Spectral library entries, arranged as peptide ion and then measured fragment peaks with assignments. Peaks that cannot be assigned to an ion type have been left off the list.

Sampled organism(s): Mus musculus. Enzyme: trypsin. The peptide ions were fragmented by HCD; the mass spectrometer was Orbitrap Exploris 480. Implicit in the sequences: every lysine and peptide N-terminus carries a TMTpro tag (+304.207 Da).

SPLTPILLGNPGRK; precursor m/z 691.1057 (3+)
• 183.150:22 = PL-28 internal
• 211.145:32 = PL internal
• 305.215:64 = intact tag
• 312.192:24 = PLT internal
• 324.229:16 = PIL internal
• 364.252:14 = a1
• 372.739:11 = y4-17(2+)
• 392.247:80 = b1
• 451.321:88 = y1
• 602.386:31 = b3
• 684.939:36 = y10(2+)
• 685.424:10 = precursor-17(3+)
• 703.434:50 = b4
• 735.463:11 = y11(2+)
• 744.472:28 = y4-17
• 761.497:19 = y4
• 840.532:46 = y13(2+)
• 875.544:12 = y5
• 913.572:15 = b6
• 932.563:36 = y6
• 1045.650:26 = y7
• 1158.732:19 = y8
• 1368.869:100 = y10
• 1469.918:17 = y11
Certainty: 99%

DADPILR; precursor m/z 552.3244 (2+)
• 112.087:2 = R-17 immonium
• 157.109:1 = y1-18
• 158.093:4 = y1-17
• 175.119:24 = y1
• 183.149:9 = PI-28 internal
• 211.144:9 = PI internal
• 227.176:1 = IL internal
• 271.177:8 = y2-17
• 288.203:3 = y2
• 324.228:3 = PIL internal
• 384.261:1 = y3-17
• 420.242:5 = b1
• 480.329:2 = y4-18
• 481.314:10 = y4-17
• 491.279:4 = b2
• 498.341:100 = y4
• 606.307:32 = b3
• 684.405:7 = y6
• 703.361:3 = b4
• 788.450:2 = a5
• 816.445:3 = b5
Certainty: 99%